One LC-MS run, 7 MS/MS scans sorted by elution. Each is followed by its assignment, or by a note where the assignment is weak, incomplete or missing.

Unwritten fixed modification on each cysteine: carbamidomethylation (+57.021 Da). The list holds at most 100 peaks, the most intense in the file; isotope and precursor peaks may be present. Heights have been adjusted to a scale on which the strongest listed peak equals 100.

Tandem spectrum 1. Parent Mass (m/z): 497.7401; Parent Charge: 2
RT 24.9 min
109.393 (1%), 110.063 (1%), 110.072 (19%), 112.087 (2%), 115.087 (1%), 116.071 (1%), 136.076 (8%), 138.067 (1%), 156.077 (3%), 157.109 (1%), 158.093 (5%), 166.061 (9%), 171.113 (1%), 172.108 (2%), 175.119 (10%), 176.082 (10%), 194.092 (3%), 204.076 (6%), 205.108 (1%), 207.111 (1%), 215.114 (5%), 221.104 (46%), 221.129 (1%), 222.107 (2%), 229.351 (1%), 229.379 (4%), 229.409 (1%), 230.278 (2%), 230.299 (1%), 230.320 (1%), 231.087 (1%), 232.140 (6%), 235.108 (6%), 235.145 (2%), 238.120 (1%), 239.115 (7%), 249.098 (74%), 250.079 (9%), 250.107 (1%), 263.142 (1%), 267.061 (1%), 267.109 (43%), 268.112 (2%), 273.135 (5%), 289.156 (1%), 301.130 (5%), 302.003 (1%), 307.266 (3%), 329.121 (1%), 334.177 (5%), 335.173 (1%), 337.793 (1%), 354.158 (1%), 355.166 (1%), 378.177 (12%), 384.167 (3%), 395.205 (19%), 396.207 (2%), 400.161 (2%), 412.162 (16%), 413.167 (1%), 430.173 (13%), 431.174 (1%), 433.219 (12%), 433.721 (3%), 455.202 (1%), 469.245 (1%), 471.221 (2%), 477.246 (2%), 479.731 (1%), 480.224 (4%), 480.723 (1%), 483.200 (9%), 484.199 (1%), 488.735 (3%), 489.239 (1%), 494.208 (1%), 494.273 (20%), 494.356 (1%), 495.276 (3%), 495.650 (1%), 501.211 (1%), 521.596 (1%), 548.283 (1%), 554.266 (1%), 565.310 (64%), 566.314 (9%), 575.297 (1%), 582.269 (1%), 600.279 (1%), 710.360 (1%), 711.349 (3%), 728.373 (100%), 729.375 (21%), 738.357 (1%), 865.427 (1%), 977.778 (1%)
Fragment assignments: 175.119 y1, 232.140 y2, 395.205 y3, 494.273 y4, 565.310 y5, 728.373 y6, 865.427 y7, 433.219 y7++, 267.109 b2, 430.173 b3, 501.211 b4, 600.279 b5, 157.109 y1-H2O, 158.093 y1-NH3, 215.114 y2-NH3, 378.177 y3-NH3, 477.246 y4-NH3, 548.283 y5-NH3, 711.349 y6-NH3, 249.098 b2-H2O, 412.162 b3-H2O, 483.200 b4-H2O, 582.269 b5-H2O, 239.115 a2, 488.735 precursor-H2O++, 171.113 internal-AV, 207.111 internal-YA-CO, 235.108 internal-YA, 273.135 internal-HY-CO, 301.130 internal-HY, 334.177 internal-YAV, 110.072 imm. H, 112.087 imm. R-NH3, 136.076 imm. Y, 268.112 b2 iso1, 396.207 y3 iso1, 413.167 b3-H2O iso1, 431.174 b3 iso1, 433.721 y7++ iso1, 484.199 b4-H2O iso1, 489.239 precursor-H2O++ iso1, 495.276 y4 iso1, 566.314 y5 iso1, 729.375 y6 iso1
Peptide: EHYAVYGR
Probability: 0.99
Not ruled out: none
Precursor error: -1.2 ppm
Cleavages seen: 7 of 7
Precursor neutral mass: 993.466 Da
Order taken from the database: none

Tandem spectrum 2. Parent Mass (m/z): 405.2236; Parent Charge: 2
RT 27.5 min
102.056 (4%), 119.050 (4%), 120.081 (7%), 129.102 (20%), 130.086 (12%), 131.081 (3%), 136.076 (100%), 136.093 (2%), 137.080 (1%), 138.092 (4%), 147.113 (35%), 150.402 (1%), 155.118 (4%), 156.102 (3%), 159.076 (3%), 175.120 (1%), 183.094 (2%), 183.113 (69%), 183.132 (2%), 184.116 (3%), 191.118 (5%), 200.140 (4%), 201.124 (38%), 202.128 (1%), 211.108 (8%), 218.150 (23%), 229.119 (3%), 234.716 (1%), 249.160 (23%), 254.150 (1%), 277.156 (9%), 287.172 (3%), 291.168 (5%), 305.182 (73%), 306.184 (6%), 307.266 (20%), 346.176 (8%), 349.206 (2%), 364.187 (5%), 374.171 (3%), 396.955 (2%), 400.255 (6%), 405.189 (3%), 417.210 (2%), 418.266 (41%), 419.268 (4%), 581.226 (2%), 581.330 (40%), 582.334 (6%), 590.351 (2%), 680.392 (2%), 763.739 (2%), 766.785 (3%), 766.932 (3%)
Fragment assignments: 147.113 y1, 218.150 y2, 305.182 y3, 418.266 y4, 581.330 y5, 291.168 y5++, 680.392 y6, 229.119 b2, 129.102 y1-H2O, 130.086 y1-NH3, 200.140 y2-H2O, 287.172 y3-H2O, 400.255 y4-H2O, 211.108 b2-H2O, 374.171 b3-H2O, 102.056 a1, 201.124 a2, 364.187 a3, 131.081 internal-SA-CO, 159.076 internal-SA, 249.160 internal-YL-CO, 277.156 internal-YL, 136.076 imm. Y, 137.080 imm. Y iso1, 202.128 a2 iso1, 306.184 y3 iso1, 419.268 y4 iso1, 582.334 y5 iso1
Peptide: EVYLSAK
Probability: 0.99
Not ruled out: none
Precursor error: -0.5 ppm
Cleavages seen: 6 of 6
Precursor neutral mass: 808.433 Da
Order taken from the database: none

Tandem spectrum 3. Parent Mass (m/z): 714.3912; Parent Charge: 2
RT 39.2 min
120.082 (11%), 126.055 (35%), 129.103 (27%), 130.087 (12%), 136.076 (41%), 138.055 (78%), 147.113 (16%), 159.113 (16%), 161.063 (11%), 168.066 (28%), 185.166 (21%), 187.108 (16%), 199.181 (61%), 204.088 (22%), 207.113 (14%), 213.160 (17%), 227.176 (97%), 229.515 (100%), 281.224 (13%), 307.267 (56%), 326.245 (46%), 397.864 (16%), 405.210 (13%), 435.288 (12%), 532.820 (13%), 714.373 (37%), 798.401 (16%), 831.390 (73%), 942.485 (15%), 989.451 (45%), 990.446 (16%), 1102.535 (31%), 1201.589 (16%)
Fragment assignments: 147.113 y1, 405.210 y5, 831.390 y9, 989.451 y11, 1102.535 y12, 1201.589 y13, 227.176 b2, 326.245 b3, 129.103 y1-H2O, 130.087 y1-NH3, 187.108 y2-NH3, 199.181 a2, 185.166 internal-IV-CO, 213.160 internal-IV, 990.446 y11 iso1
Peptide: IIVLGTPAEESGGGK
Probability: 0.90
Not ruled out: none
Precursor error: +0.8 ppm
Cleavages seen: 6 of 14
Precursor neutral mass: 1426.768 Da
Order taken from the database: G5-T6, P7-E10, S11-G14

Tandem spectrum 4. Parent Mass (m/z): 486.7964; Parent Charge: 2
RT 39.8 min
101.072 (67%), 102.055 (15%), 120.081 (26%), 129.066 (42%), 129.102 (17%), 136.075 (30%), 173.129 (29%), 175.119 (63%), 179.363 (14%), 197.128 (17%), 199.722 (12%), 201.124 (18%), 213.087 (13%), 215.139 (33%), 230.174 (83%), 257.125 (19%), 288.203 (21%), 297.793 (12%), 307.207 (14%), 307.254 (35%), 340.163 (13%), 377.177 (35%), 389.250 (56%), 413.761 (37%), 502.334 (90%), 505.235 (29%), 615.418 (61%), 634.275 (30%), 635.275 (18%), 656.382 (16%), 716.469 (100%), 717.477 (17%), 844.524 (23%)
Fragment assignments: 175.119 y1, 288.203 y2, 389.250 y3, 502.334 y4, 615.418 y5, 716.469 y6, 844.524 y7, 129.066 b2, 257.125 b3, 413.761 y7-H2O++, 340.163 b4-H2O, 101.072 a2, 197.128 internal-TL-H2O, 215.139 internal-TL, 717.477 y6 iso1
Peptide: GAQTLLTLR
Probability: 0.99
Not ruled out: none
Precursor error: +1.9 ppm
Cleavages seen: 7 of 8
Precursor neutral mass: 971.578 Da
Order taken from the database: G1-A2

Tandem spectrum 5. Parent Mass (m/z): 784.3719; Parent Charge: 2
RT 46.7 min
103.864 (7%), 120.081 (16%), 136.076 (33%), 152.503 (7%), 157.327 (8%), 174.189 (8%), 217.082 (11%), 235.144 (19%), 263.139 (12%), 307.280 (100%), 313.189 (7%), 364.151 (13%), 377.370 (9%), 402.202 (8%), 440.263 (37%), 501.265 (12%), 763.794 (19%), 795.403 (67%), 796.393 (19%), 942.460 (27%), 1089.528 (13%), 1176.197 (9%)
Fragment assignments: 440.263 y4, 795.403 y7, 942.460 y8, 1089.528 y9, 263.139 b2, 235.144 a2, 217.082 internal-SE, 364.151 internal-SEF, 120.081 imm. F, 136.076 imm. Y
Peptide: VYSEFFPEEPPAR
Probability: 0.90
Not ruled out: none
Precursor error: -4.0 ppm
Cleavages seen: 5 of 12
Precursor neutral mass: 1566.729 Da
Order taken from the database: V1-Y2, S3-E4, P7-E9, P10-R13

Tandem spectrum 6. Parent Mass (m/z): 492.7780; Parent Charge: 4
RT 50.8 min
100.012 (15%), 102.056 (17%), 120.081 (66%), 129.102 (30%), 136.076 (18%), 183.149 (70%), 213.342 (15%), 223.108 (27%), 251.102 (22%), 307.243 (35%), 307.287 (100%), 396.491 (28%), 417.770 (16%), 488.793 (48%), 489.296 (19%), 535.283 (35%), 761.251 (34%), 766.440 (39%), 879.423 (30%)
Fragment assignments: 766.440 y6, 488.793 y8++, 879.423 b7, 129.102 y1-H2O, 102.056 imm. E, 120.081 imm. F, 136.076 imm. Y, 489.296 y8++ iso1
Peptide: KMTLEEFLPIYSQIKK
Probability: 0.60
Not ruled out: none
Precursor neutral mass: 1967.083 Da

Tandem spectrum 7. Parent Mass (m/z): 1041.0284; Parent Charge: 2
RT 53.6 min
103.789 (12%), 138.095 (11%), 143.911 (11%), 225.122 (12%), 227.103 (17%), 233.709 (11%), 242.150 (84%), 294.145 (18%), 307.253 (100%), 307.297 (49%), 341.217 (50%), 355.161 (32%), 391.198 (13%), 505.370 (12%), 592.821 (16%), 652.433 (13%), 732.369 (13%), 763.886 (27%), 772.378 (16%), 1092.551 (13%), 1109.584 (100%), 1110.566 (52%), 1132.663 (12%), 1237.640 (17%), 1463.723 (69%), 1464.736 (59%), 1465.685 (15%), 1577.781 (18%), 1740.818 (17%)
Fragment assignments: 1109.584 y10, 1237.640 y11, 1463.723 y13, 732.369 y13++, 1577.781 y14, 1740.818 y15, 242.150 b2, 341.217 b3, 1092.551 y10-NH3, 225.122 b2-NH3, 227.103 internal-PE, 355.161 internal-PEQ, 391.198 internal-QVY, 1464.736 y13 iso1
Peptide: LQVYNPEQPLQSSGFAFR
Probability: 0.90
Not ruled out: none
Precursor error: +2.1 ppm
Cleavages seen: 6 of 17
Precursor neutral mass: 2080.042 Da
Order taken from the database: L1-Q2, P6-E7, P9-R18

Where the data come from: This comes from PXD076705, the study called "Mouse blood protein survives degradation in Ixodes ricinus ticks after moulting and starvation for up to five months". The sample analysed here came from Ixodes ricinus. Sample conditions: material: whole tick protein extract (pooled ticks). The protease here was trypsin. The fragmentation method was HCD, and the measurements were made on Q Exactive HF.